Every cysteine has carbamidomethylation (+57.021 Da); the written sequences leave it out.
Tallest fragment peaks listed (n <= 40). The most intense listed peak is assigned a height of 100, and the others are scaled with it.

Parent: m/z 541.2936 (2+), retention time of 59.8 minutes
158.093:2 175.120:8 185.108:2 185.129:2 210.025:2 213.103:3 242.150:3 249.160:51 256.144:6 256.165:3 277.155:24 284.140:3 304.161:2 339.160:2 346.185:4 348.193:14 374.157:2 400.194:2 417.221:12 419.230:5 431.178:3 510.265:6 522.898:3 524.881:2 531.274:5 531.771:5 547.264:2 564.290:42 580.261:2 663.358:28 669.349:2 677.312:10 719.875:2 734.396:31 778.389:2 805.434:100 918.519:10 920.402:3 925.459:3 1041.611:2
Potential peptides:
* YLAAVFAGNR: firm, 99%
PTMs: none | Theoretical neutral mass: 1080.5716 Da | Cleavages seen: 8 of 9 | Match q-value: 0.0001 | Protein: NADH:ubiquinone reductase (non-electrogenic) (CHLRE_19g750547v5, A0A2K3CNE3) | Organism: Chlamydomonas reinhardtii | Observed mass: 1080.573 Da | Order not fixed by the main ion series: G8-N9
Labelled peaks: y1 +R (175.120); y3 +GN (346.185); y4 +A (417.221); y5 +F (564.290); y6 +V (663.358); y7 +A (734.396); y8 +A (805.434); y9 +L (918.519); b2 +YL (277.155); b3 +A (348.193); b4 +A (419.230); y1-17 (158.093); y4-17 (400.194); y5-17 (547.264); a2 (249.160); internal LA (185.129); internal AAV (242.150); internal LAA (256.165)

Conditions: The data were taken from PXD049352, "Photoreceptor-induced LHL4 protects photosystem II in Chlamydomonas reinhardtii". The biological source of the sample is Chlamydomonas reinhardtii. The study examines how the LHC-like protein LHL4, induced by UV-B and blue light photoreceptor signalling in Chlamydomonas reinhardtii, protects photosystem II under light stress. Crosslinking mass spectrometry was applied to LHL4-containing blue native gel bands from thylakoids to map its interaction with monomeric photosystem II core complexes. The digest was prepared with trypsin. The spectra were recorded on Orbitrap Exploris 480.